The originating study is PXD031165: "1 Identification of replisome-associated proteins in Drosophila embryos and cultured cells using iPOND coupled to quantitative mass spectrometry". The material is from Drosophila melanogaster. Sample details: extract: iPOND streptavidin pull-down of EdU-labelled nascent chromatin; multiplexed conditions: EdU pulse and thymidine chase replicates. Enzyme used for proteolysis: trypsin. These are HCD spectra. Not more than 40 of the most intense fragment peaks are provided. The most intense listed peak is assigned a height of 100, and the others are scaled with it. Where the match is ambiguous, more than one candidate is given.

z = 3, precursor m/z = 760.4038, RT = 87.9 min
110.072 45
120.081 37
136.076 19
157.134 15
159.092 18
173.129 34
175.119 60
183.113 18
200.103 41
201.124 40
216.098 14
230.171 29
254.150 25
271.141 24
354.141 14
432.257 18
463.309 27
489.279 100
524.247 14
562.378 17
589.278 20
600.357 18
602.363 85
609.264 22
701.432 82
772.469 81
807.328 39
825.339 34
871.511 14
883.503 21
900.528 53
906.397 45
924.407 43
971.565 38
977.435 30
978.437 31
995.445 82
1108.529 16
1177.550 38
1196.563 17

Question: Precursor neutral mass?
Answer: 2278.190 Da, from (m/z − 1.00728) × 3.

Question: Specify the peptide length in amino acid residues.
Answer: Its length is 23 residues.

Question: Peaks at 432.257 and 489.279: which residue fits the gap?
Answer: Difference 57.022, in line with glycine (G) (residue mass 57.021).

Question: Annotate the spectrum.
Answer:
175.119  y1 +R
432.257  y4 +GTV
489.279  y5 +G
602.363  y6 +L
701.432  y7 +V
772.469  y8 +A
900.528  y9 +Q
971.565  y10 +A
609.264  b6
825.339  b8 +TD
924.407  b9 +V
995.445  b10 +A
1108.529  b11 +I
883.503  y9-NH3
807.328  b8-H2O
906.397  b9-H2O
977.435  b10-H2O
1177.550  b12-H2O
589.278  b12-H2O++
173.129  internal IS-CO
183.113  internal IS-H2O
200.103  internal AQ
201.124  internal IS
216.098  internal GGT
271.141  internal AQA
354.141  internal HTD
110.072  imm(H)
978.437  b10-H2O isotope

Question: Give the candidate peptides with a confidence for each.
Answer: EGADVHTDVAISLAQAVLGGTVR (prob. 99%)

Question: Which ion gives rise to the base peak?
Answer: That peak, m/z 489.279, is y5: the last 5 residues (GGTVR), charge 1+.

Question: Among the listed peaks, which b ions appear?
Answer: b6, b8, b9, b10 and b11.

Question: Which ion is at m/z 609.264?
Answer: m/z: 609.264 | Ion: b6 | Description: the first 6 residues (EGADVH), charge 1+

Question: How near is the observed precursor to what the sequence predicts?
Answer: The error is -0.9 ppm, given a calculated m/z of 760.4045.